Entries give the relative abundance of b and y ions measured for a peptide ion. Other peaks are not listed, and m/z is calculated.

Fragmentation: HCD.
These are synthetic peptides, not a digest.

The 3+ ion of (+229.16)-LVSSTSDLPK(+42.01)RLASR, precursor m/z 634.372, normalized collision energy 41
175.1190 21 y1
262.1510 3 y2
301.6903 1 y5^2
333.1881 7 y3
343.2543 33 b1
386.7430 2 y6^2
435.2694 16 y7^2
442.3227 22 b2
446.2722 12 y4
491.8115 100 y8^2
529.3547 17 b3
592.8409 2 y10^2
602.3733 1 y5
616.3867 11 b4
643.3647 2 y11^2
686.8808 2 y12^2
717.4344 7 b5
728.4221 3 b11^2
730.3968 5 y13^2
779.9310 7 y14^2
804.4664 3 b6
863.9987 4 b14^2
869.5316 4 y7
919.4934 38 b7
982.6156 3 y8
1032.5775 4 b8

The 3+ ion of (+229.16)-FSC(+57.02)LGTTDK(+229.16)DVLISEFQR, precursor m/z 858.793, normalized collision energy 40
175.1190 100 y1
303.1775 13 y2
377.2386 55 b1
450.2459 47 y3
464.2707 27 b2
579.2885 10 y4
624.3013 54 b3
666.3206 36 y5
732.4246 40 y10^2
734.8972 8 b9^2
737.3854 27 b4
779.4046 25 y6
789.9381 3 y11^2
792.4106 98 b10^2
794.4068 26 b5
840.4619 7 y12^2
841.9448 33 b11^2
892.4887 24 y7
895.4545 12 b6
898.4869 30 b12^2
919.4965 11 y14^2
955.0289 9 b13^2
976.0385 3 y15^2
991.5571 74 y8
996.5022 5 b7
998.5449 4 b14^2
1063.0662 5 b15^2
1099.5698 8 y17^2
1106.5841 12 y9
1111.5292 31 b8
1200.6296 6 b17^2
1463.8419 4 y10

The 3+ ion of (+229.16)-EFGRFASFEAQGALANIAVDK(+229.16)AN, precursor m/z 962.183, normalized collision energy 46
133.0608 4 y1
204.0979 2 y2
359.2128 65 b1
360.2055 24 b4^2
433.7397 3 b5^2
469.2583 7 b6^2
506.2812 19 b2
512.7743 13 b7^2
561.3558 61 y3
563.3027 13 b3
586.3085 15 b8^2
650.8298 89 b9^2
676.3827 28 y4
686.3484 35 b10^2
719.4038 8 b4
750.3777 67 b11^2
775.4511 14 y5
778.8884 100 b12^2
814.4069 42 b13^2
846.4882 18 y6
866.4722 2 b5
870.9490 9 b14^2
906.4675 4 b15^2
937.5093 3 b6
959.5723 5 y7
963.4890 2 b16^2
1024.5414 4 b7
1073.6152 3 y8
1144.6523 5 y9
1171.6097 5 b8
1300.6523 13 b9
1371.6895 5 b10

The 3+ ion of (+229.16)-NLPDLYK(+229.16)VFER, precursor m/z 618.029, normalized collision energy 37
175.1190 41 y1
304.1616 3 y2
344.2131 33 b1
451.2299 5 y3
457.2972 36 b2
535.8134 3 y6^2
550.2984 8 y4
554.3500 1 b3
592.3555 100 y7^2
649.8690 2 y8^2
651.8947 41 b7^2
669.3769 75 b4
698.3953 44 y9^2
701.4290 20 b8^2
754.9374 17 y10^2
774.9631 10 b9^2
782.4610 16 b5
839.4844 44 b10^2
907.5563 5 y5
945.5243 8 b6
1070.6196 3 y6
1183.7036 3 y7
1298.7306 3 y8
1395.7833 15 y9

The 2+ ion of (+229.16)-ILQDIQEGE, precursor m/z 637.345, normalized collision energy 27
148.0604 22 y1
205.0819 32 y2
334.1245 17 y3
343.2543 7 b1
456.3383 11 b2
462.1831 12 y4
584.3969 16 b3
699.4238 100 b4
812.5079 89 b5
940.5665 63 b6
1069.6091 18 b7
1126.6306 4 b8

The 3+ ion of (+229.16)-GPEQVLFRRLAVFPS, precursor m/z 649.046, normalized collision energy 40
203.1026 100 y2
287.1917 11 b1
350.1711 11 y3
384.2444 1 b2
473.2851 1 y8^2
513.2870 23 b3
578.8375 5 b8^2
641.3456 21 b4
652.8955 1 y11^2
656.8880 4 b9^2
713.4301 3 b10^2
716.9248 7 y12^2
748.9486 8 b11^2
781.4461 3 y13^2
789.4617 9 y7
798.4828 5 b12^2
829.9725 3 y14^2
853.4981 6 b6
1000.5665 1 b7
1156.6676 1 b8

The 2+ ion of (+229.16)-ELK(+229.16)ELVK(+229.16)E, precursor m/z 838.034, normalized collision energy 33
359.2128 22 b1
472.2969 16 b2
505.3183 37 y2
536.3444 8 b5^2
585.8785 10 b6^2
604.3867 17 y3
658.9313 47 y7^2
717.4708 28 y4
764.5075 100 b7^2
829.5547 58 b3
846.5134 21 y5
958.5974 25 b4
1071.6814 22 b5
1170.7499 22 b6
1203.7712 10 y6
1316.8553 10 y7

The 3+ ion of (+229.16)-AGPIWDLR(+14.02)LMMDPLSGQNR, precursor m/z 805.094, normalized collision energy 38
175.1190 11 y1
301.2073 13 b1
358.2288 9 b2
474.2419 3 y4
561.2739 2 y5
568.3656 12 b4
698.9023 2 b10^2
771.4108 100 y7
772.9055 75 y13^2
821.9360 63 b12^2
869.4719 57 b6
870.4623 25 b13^2
886.4377 4 y8
927.0044 4 b14^2
970.5204 2 b15^2
982.5559 4 b7
1017.4782 3 y9
1028.5270 4 y17^2
1057.0377 4 y18^2
1120.0819 3 b18^2
1148.5187 4 y10
1261.6028 6 y11

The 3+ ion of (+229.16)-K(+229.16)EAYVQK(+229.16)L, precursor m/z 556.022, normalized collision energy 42
132.1019 4 y1
294.2177 19 b1^2
358.7390 95 b2^2
394.2575 89 b3^2
475.7972 100 y6^2
489.3598 52 y2
525.3234 44 b5^2
587.4281 14 b1
589.3527 34 b6^2
617.4184 53 y3
716.4868 47 y4
787.5078 23 b3
879.5501 15 y5
950.5712 43 b4
1049.6395 16 b5
1079.6299 13 y7
1177.6981 9 b6